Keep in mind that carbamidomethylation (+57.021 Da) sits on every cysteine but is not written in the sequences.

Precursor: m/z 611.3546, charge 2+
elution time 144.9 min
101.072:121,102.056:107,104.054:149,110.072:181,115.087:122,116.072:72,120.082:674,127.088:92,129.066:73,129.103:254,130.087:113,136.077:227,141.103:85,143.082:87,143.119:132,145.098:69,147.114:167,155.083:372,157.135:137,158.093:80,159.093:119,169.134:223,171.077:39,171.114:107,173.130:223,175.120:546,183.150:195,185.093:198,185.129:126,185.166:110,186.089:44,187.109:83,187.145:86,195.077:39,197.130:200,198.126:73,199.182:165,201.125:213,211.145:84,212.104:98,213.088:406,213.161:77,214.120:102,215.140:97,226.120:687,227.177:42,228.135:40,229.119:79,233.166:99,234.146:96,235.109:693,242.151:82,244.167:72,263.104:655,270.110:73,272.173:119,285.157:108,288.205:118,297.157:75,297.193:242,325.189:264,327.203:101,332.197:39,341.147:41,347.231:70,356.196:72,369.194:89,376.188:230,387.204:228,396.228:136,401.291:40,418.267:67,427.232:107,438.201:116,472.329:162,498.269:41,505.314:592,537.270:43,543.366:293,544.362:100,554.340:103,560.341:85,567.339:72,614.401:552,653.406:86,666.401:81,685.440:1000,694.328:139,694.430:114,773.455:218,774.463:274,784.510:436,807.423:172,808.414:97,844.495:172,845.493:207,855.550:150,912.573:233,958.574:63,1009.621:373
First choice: PDPGAVAAAAILR (0.99)
Molecular formula: C54H92N16O16; Theoretical neutral mass: 1220.6877 Da; Precursor mass error: +5.7 ppm; Explained intensity: 40%; Source protein: Triokinase/FMN cyclase (TKFC, Q3LXA3); Organism: Homo sapiens
Matched peaks:
y1-NH3+	158.093
y1+	175.120
a2+	185.093
b2-H2O+	195.077
b2+	213.088
internal AAA	214.120
internal PGA	226.120
internal GAV	228.135
internal AVA	242.151
internal DPG	270.110
internal AAAA	285.157
y2+	288.205
internal PGAV	325.189
internal AAAI	327.203
internal DPGA	341.147
internal PGAVA	396.228
y3+	401.291
b5+	438.201
y4+	472.329
y11++	505.314
b6+	537.270
y5+	543.366
y6+	614.401
y7+	685.440
y8+	784.510
y9+	855.550
y10+	912.573
y11+	1009.621

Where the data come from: Taxon: Homo sapiens. The sample: method: Q Exactive, LC-MS/MS. MS/MS fragmentation: HCD.